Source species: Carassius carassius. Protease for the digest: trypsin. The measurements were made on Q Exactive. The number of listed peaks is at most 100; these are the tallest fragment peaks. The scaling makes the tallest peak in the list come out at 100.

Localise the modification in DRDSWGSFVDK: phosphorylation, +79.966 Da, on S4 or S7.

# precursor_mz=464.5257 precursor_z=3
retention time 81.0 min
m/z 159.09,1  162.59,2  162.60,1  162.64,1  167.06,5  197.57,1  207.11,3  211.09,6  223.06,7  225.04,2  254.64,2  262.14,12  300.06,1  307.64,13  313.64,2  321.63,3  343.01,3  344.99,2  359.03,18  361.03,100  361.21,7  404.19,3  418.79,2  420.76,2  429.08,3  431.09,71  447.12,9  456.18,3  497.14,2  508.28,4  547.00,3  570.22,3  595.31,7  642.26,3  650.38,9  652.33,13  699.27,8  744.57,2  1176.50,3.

Fits S4, not S7: y5 at 595.31 and y6 at 652.33. Site = S4; peptide = DRDS[+79.9663]WGSFVDK.

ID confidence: 0.99
Interpreted peaks:
| m/z | ion |
|---|---|
| 262.14 | y2 +DK |
| 361.21 | y3 +V |
| 508.28 | y4 +F |
| 254.64 | y4^2+ |
| 595.31 | y5 +S |
| 652.33 | y6 +G |
| 456.18 | b4-H3PO4 |
| 642.26 | b5-H3PO4 |
| 321.63 | b5-H3PO4^2+ |
| 699.27 | b6-H3PO4 |
| 159.09 | immonium W |